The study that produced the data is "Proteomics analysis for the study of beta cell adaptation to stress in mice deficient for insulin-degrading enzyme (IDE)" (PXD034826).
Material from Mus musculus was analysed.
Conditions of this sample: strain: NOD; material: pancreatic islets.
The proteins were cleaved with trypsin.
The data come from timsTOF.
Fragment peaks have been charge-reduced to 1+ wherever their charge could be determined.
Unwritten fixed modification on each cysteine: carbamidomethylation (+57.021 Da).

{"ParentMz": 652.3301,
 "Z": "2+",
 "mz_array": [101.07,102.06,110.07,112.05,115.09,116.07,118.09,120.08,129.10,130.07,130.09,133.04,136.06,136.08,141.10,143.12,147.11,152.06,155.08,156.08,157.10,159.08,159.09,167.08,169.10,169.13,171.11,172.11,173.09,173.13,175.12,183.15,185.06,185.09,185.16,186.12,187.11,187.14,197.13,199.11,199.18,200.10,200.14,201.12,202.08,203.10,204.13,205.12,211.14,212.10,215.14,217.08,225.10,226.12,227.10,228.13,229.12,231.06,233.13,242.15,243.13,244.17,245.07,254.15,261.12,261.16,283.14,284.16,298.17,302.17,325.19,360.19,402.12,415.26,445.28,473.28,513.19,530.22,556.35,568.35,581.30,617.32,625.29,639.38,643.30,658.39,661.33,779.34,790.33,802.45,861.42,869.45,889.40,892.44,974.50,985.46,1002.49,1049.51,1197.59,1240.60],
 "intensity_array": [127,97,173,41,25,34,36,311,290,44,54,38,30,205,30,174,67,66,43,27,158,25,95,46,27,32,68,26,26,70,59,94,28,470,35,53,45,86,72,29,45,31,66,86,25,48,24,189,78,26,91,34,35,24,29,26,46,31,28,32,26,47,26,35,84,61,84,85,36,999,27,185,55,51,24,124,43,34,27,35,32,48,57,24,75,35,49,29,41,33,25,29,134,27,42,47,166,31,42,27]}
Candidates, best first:
#1 DDNGKPYVLPSV (firm, 99%)
Elemental formula: C58H90N14O20; Calculated monoisotopic mass: 1302.6456 Da; Error: +0.1 ppm; Intensity explained: 34%; From protein: Aspartate aminotransferase, mitochondrial (Got2, P05202); Residues: 69-80; Protein's organism: Mus musculus; Peptide ends: one end was not made by the enzyme; Residues the ladder does not order: N3-G4, P6-Y7
Fragment matches:
y3: 302.17
imm. Y: 136.08
y2: 205.12
int(PYV): 360.19
b9: 1002.49
b8: 889.40
int(PYVL): 473.28
y3-H2O: 284.16
b4: 402.12
y4: 415.26
b9-NH3: 985.46
y2-H2O: 187.11
b5-NH3: 513.19
a9: 974.50
b7: 790.33
int(LPS): 298.17
y1: 118.09
b5: 530.22
b2: 231.06
a8: 861.42